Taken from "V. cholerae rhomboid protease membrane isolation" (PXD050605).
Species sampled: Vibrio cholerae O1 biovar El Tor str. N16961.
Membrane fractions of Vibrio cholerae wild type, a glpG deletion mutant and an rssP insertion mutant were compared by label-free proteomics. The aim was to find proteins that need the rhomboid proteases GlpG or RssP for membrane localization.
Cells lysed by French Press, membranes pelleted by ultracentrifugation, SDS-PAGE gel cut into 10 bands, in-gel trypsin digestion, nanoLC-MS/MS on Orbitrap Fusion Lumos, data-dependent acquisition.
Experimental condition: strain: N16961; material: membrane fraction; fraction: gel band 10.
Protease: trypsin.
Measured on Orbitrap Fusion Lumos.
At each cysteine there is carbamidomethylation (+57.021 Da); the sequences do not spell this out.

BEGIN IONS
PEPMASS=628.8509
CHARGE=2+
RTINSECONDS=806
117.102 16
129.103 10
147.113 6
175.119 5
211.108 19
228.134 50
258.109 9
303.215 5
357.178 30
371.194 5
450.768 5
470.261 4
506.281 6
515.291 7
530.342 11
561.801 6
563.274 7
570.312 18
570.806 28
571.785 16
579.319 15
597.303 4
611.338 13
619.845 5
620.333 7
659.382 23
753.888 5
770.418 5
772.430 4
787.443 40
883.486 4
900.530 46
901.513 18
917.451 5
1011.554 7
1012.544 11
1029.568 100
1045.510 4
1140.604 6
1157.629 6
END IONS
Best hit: VQELQENLRK
Probability correct: 99%
Mods: none; Theoretical neutral mass: 1255.6884 Da; Cleavages seen: 8 of 9; Taxon: Vibrio cholerae; Observed mass: 1255.687 Da; Order not shown by the fragments: N7-L8
What each peak is: y8 1029.568, b2 228.134, y7 900.530, y6 787.443, b3 357.178, y9-NH3++ 570.806, y5 659.382, b2-NH3 211.108, y9-H2O++ 570.312, y9++ 579.319, y4 530.342, y8-NH3 1012.544, y1-H2O 129.103, internal-QE 258.109, y8++ 515.291, y8-H2O 1011.554, y8-H2O++ 506.281, y1 147.113, y9-NH3 1140.604, y9 1157.629, y2 303.215, y6-NH3 770.418, y7++ 450.768, internal-QEL 371.194, p-H2O++ 619.845, b4 470.261